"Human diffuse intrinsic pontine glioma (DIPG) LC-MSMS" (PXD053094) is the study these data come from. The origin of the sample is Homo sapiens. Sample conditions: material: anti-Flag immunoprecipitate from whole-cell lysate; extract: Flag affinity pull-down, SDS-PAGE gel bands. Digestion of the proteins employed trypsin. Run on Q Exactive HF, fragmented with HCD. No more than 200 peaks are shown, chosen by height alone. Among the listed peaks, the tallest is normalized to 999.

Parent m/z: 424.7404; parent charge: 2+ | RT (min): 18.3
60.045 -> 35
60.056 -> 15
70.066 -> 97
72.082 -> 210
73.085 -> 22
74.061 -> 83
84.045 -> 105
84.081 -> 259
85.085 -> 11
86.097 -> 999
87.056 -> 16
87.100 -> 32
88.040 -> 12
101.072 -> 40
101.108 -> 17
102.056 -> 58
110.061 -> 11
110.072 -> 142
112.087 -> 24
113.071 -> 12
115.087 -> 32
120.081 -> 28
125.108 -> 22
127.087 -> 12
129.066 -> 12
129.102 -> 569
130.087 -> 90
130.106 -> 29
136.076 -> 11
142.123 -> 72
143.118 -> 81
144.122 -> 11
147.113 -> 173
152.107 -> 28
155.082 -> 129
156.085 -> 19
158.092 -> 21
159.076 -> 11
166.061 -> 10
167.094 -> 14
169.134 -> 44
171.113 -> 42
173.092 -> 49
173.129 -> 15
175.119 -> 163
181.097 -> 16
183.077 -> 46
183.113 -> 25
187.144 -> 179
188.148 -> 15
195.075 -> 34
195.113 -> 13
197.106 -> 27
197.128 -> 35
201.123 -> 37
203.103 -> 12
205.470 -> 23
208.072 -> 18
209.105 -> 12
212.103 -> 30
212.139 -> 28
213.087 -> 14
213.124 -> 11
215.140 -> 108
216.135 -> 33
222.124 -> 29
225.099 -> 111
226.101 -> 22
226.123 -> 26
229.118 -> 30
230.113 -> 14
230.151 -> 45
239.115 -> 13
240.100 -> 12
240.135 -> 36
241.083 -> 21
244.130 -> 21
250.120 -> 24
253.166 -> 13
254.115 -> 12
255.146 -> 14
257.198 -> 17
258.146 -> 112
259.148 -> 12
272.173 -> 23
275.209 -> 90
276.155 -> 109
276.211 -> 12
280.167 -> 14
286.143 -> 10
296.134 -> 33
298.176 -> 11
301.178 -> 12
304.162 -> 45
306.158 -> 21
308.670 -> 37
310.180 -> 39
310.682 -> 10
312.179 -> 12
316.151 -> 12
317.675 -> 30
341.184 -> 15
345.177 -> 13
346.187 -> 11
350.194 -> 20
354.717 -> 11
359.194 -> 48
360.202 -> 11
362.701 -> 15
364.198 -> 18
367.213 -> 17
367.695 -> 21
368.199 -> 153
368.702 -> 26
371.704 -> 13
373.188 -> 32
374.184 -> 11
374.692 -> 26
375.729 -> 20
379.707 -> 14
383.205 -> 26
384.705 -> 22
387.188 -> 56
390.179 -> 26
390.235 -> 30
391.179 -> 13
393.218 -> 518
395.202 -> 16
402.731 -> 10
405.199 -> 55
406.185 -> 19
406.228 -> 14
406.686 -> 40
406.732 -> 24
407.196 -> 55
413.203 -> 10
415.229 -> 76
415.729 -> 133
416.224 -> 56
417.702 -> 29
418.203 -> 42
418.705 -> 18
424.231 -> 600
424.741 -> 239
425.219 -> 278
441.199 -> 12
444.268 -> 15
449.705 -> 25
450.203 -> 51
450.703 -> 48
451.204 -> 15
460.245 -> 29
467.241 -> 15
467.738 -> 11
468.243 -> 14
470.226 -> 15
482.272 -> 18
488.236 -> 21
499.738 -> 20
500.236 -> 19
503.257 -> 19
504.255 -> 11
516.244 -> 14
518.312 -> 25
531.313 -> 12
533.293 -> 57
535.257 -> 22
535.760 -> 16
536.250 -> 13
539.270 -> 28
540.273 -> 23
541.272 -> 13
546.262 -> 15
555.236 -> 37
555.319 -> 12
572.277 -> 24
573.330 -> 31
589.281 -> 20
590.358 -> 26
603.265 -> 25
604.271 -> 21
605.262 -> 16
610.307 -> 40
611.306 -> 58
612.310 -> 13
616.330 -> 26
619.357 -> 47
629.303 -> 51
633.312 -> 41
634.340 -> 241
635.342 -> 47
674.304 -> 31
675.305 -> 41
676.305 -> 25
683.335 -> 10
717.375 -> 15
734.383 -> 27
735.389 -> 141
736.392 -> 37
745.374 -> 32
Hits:
#1 LTTKEEK [0.99]
Modified residues: none; Molecular formula: C36H65N9O14; Monoisotopic mass: 847.4651 Da; Error: +1.4 ppm; Intensity explained: 42%; Backbone bonds with an ion: 6 of 6; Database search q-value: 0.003; From protein: E3 ubiquitin-protein ligase RBBP6 (RBBP6, Q7Z6E9); Location: 1123-1129; Species: Homo sapiens
Peak labels:
74.061 Imm-T
84.045 Imm-E-H2O
84.081 Imm-K-NH3
85.085 Imm-K-NH3 13C
86.097 Imm-L/I
87.100 Imm-L/I 13C
101.108 Imm-K
102.056 Imm-E
129.102 y(1)-H2O
130.087 y(1)-NH3
130.106 y(1)-H2O 13C
147.113 y(1)
187.144 a(2)
188.148 a(2) 13C
197.128 b(2)-H2O
215.140 b(2)
258.146 y(2)-H2O
259.148 y(2)-H2O 13C
276.155 y(2)
298.176 b(3)-H2O
308.670 y(5)-H2O++
317.675 y(5)++
359.194 y(6)-H2O++
368.199 y(6)++
368.702 y(6)++ 13C
387.188 y(3)-H2O
405.199 y(3)
416.224 prec-NH3++
424.741 prec++
460.245 internal TTKE
488.236 internal TKEE
533.293 y(4)
555.319 b(5)-H2O
573.330 b(5)
616.330 y(5)-H2O
634.340 y(5)
635.342 y(5) 13C
717.375 y(6)-H2O
735.389 y(6)
736.392 y(6) 13C